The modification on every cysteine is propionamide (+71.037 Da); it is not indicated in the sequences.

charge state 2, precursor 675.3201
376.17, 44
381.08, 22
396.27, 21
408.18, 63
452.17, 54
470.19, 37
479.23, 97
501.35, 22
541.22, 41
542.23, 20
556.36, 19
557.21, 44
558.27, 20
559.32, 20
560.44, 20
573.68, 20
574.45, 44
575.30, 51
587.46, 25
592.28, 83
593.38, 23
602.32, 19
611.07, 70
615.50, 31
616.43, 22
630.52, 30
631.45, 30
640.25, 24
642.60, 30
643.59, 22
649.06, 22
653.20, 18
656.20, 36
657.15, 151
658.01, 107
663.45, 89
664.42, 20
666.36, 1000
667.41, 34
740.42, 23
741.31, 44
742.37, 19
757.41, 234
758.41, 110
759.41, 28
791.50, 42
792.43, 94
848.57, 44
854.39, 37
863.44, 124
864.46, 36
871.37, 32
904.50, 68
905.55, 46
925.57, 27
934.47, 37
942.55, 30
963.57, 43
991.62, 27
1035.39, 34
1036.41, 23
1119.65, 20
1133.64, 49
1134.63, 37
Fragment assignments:
| m/z | ion |
|---|---|
| 408.18 | y3 |
| 470.19 | b5-17 |
| 479.23 | y4 |
| 541.22 | b6-17 |
| 542.23 | b6-17 isotope |
| 558.27 | b6 |
| 575.30 | y5-17 |
| 592.28 | y5 |
| 593.38 | y5 isotope |
| 663.45 | y6 |
| 664.42 | y6 isotope |
| 666.36 | parent-18^2+ |
| 740.42 | b8-18 |
| 741.31 | b8-17 |
| 742.37 | b8-17 isotope |
| 792.43 | y7 |
| 854.39 | b9-17 |
| 863.44 | y8 |
| 864.46 | y8 isotope |
| 871.37 | b9 |
| 934.47 | y9 |
| 942.55 | b10 |
Rank 1: QGETAAEAIASCK (0.99)
PTMs: only the fixed ones; Theoretical neutral mass: 1348.6293 Da; Error: -2.7 ppm

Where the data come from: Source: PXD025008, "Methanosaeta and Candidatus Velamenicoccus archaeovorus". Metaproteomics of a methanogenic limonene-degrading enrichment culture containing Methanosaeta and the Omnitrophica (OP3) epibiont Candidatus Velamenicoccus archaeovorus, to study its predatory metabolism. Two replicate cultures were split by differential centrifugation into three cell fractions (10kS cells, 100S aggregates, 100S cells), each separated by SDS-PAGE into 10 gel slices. Proteins were proteolysed with trypsin. Setup: LTQ Orbitrap Velos, CID. Expect fragment mass errors of up to 0.5 m/z.